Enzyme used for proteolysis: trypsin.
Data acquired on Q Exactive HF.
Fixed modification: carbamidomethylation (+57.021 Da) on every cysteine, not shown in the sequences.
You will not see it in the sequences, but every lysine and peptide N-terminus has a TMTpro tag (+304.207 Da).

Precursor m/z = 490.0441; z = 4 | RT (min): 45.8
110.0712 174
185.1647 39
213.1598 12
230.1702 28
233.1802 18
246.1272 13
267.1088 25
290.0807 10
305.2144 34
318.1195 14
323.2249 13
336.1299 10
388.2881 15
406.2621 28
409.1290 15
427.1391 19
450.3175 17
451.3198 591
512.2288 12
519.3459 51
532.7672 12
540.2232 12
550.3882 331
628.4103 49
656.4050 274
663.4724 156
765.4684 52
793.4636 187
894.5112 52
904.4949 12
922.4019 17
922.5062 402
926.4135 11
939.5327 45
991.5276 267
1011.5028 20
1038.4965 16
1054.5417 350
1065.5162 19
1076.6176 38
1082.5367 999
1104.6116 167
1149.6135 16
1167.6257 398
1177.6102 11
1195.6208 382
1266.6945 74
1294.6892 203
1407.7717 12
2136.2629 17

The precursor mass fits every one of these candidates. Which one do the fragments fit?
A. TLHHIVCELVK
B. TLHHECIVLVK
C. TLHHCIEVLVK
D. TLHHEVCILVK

Final answer: B, TLHHECIVLVK. Matches (b and y ions) = 9 for A, 12 for B, 10 for C and 10 for D.

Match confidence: 99%
Peak assignments: 1082.5367 b6 | 451.3198 y1 | 922.5062 b5 | 1167.6257 a7 | 1195.6208 b7 | 1054.5417 a6 | 550.3882 y2 | 656.4050 b3 | 1294.6892 b8 | 793.4636 b4 | 110.0712 imm. H | 663.4724 y3 | 1266.6945 a8 | 894.5112 a5 | 765.4684 a4 | 519.3459 b2 | 628.4103 a3 | 185.1647 internal IV-CO | 305.2144 intact tag | 406.2621 b1 | 267.1088 internal HE | 427.1391 internal HEC | 409.1290 internal HEC-H2O | 213.1598 internal IV | 1407.7717 b9 | 540.2232 internal HECI | 904.4949 b5-H2O | 532.7672 b6-H2O^2 | 1177.6102 b7-H2O | 290.0807 internal EC